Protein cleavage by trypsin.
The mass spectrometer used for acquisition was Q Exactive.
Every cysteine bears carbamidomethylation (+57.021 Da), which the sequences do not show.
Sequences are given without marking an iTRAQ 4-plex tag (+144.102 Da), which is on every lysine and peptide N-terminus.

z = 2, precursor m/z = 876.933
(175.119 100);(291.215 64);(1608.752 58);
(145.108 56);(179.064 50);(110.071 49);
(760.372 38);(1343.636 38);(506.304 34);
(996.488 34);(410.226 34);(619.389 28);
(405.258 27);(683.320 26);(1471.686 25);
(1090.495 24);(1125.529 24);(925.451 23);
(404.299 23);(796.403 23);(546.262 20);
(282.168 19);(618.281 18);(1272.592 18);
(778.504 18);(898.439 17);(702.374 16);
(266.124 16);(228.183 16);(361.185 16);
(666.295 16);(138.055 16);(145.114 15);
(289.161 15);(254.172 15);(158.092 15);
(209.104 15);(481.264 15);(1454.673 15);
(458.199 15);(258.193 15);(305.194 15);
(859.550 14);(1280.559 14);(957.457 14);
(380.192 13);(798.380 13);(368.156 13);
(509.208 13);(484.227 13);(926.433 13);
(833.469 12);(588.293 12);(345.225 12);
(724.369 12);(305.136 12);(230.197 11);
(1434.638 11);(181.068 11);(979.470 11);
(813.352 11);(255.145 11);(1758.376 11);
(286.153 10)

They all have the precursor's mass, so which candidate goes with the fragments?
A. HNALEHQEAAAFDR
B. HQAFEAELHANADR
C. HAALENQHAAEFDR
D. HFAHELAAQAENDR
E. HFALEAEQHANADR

The answer is HQAFEAELHANADR, option B.

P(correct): 99%
Assigned peaks:
175.12	y1
145.11	cleaved tag
110.07	Imm-H
1343.64	y12
996.49	y9
410.23	b2
683.32	y6
1471.69	y13
1125.53	y10
925.45	y8
796.40	y7
546.26	y5
282.17	b1
1272.59	y11
361.19	y3
666.30	y6-NH3
254.17	a1
158.09	y1-NH3
209.10	HA internal
481.26	b3
1454.67	y13-NH3
458.20	y4-NH3
957.46	b7
380.19	ELH internal
979.47	y9-NH3